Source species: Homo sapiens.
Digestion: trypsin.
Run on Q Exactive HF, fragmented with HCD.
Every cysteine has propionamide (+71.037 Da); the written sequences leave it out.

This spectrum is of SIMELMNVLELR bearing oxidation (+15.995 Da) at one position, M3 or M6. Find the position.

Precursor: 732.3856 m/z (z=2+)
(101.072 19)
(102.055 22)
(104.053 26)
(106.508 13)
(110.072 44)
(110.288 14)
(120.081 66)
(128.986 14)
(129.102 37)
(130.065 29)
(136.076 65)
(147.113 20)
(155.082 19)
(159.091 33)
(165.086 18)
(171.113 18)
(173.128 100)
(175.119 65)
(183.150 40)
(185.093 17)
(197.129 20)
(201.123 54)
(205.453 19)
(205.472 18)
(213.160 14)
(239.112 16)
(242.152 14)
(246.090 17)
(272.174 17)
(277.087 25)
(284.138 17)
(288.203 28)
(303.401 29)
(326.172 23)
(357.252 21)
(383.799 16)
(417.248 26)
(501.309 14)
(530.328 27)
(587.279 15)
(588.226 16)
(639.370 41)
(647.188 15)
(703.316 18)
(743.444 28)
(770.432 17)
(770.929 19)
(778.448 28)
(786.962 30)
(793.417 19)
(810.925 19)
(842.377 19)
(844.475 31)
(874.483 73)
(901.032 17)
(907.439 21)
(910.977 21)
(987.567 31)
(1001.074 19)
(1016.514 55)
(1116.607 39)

The peptide is SIM[Oxidation]ELMNVLELR, with the modification on M3. Agreement with y7 at 874.483, y8 at 987.567 and y9 at 1116.607 is found for M3 but not for M6.

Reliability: almost certain
Peak labels:
102.055: imm(E)
104.053: imm(M)
173.128: a2
175.119: y1
201.123: b2
288.203: y2
417.248: y3
530.328: y4
703.316: b6-H2O
743.444: y6
874.483: y7
987.567: y8
1116.607: y9